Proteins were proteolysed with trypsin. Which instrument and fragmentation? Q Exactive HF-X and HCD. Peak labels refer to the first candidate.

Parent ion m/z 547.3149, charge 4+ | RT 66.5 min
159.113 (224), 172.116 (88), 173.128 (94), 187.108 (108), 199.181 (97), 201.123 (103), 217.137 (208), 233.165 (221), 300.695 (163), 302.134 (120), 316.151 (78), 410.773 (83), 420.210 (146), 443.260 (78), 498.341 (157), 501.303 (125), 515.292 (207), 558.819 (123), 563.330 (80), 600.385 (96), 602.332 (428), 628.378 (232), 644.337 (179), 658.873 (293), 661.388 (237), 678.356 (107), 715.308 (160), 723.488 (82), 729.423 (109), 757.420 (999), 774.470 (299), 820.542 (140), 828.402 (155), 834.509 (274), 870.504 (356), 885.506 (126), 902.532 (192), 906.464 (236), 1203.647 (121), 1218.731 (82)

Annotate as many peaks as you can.
173.128 a(2), 201.123 b(2), 302.134 y(3)-NH3, 316.151 internal-LSD, 420.210 y(4), 443.260 y(8)-NH3(2+), 501.303 y(9)(2+), 515.292 b(5), 558.819 y(10)(2+), 600.385 a(6), 602.332 y(11)(2+), 628.378 b(6), 658.873 y(12)(2+), 661.388 y(6), 729.423 precursor(3+), 757.420 b(7), 774.470 y(7), 870.504 b(8), 885.506 y(8)-NH3, 902.532 y(8)

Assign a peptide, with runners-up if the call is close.
ISRGTIEILSDVQLIKTGDK, probability 99%